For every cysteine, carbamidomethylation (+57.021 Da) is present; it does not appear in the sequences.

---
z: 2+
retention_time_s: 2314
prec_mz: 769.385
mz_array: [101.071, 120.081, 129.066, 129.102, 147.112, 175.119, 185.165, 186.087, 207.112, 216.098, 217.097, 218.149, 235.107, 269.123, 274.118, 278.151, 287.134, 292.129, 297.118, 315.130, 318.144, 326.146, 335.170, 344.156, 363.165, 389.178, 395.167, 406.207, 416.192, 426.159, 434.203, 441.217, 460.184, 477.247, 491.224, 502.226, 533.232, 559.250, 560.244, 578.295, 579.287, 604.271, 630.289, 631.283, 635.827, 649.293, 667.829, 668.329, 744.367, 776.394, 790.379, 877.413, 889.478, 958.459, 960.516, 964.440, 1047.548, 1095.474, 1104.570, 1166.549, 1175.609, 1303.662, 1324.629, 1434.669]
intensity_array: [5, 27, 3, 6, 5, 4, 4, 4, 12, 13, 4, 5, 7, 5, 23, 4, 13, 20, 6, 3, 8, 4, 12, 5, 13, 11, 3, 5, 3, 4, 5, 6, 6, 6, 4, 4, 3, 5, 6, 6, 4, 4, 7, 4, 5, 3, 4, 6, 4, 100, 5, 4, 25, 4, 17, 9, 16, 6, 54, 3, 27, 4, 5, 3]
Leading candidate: FSGAAGSALPTTCVAK
ID confidence: secure, 99%
Modified residues: only the fixed ones
Calculated mass: 1536.7606 Da
Matched intensity: 77%
Cleavages seen: 12 of 15
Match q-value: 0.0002
From protein: Neurogenic locus notch homolog protein 1-like isoform X1 (LOC116290411, A0A6P8HKS6)
Protein positions: 62-77
Measured neutral mass: 1536.755 Da
Fragment matches: int GA-CO at 101.071 | imm(F) at 120.081 | int GA at 129.066 | y1-H2O at 129.102 | y1 at 147.112 | a2 at 207.112 | int SGA at 216.098 | b2-H2O at 217.097 | y2 at 218.149 | b2 at 235.107 | b3-H2O at 274.118 | int SGAA at 287.134 | b3 at 292.129 | a4 at 335.170 | b4 at 363.165 | a5 at 406.207 | b5-H2O at 416.192 | b5 at 434.203 | int PTTC at 460.184 | y4 at 477.247 | b6 at 491.224 | int PTTCV at 559.250 | b7-H2O at 560.244 | y5 at 578.295 | int PTTCVA at 630.289 | b8-H2O at 631.283 | b8 at 649.293 | b9-H2O at 744.367 | y7 at 776.394 | y8 at 889.478 | y9 at 960.516 | y10 at 1047.548 | y11 at 1104.570 | y12 at 1175.609 | y14 at 1303.662

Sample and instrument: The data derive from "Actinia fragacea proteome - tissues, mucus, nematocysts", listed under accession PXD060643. Source organism: Actinia fragacea. Sample details: material: nematocysts; extract: SDT buffer protein extract, trypsin digest. Peptides were produced with trypsin as the protease. The instrument in this experiment was Q Exactive HF.